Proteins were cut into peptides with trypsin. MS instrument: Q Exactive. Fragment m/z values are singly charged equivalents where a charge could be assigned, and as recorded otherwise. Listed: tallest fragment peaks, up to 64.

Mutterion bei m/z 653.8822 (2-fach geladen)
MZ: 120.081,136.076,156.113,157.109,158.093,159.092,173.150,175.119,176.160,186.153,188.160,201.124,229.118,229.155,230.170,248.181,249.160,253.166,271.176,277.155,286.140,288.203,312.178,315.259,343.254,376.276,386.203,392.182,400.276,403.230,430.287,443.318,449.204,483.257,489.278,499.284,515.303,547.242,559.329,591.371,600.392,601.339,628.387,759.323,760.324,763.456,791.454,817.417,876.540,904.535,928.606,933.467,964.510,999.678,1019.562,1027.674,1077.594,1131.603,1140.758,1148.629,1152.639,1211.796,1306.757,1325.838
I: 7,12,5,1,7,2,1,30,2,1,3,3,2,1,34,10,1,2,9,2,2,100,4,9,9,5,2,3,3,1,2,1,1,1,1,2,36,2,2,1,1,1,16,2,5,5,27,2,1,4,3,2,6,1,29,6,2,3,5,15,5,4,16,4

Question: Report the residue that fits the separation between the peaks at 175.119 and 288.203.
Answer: The interval measures 113.084 and matches leucine or isoleucine (L/I), residue mass 113.084.

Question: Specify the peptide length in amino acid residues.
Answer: 9 residues.

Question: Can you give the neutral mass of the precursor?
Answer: Subtract 1.00728 from the m/z and multiply the result by 2: 1305.750 Da.

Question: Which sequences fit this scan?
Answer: [+229.1629]-IGDLYIDLR, probability 0.99

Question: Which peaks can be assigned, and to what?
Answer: immonium Y (136.076) | y(1)-H2O (157.109) | y(1)-NH3 (158.093) | y(1) (175.119) | internal-DL-CO (201.124) | internal-DL (229.118) | intact tag (230.170) | internal-LY-CO (249.160) | y(2)-NH3 (271.176) | internal-LY (277.155) | internal-GDL (286.140) | y(2) (288.203) | a(1) (315.259) | b(1) (343.254) | y(3)-NH3 (386.203) | internal-DLY (392.182) | b(2) (400.276) | y(3) (403.230) | internal-GDLY (449.204) | y(4)-NH3 (499.284) | b(3) (515.303) | a(4) (600.392) | b(4) (628.387) | a(5) (763.456) | b(5) (791.454) | a(6) (876.540) | b(6) (904.535) | y(8) (964.510) | b(7) (1019.562) | p (1306.757)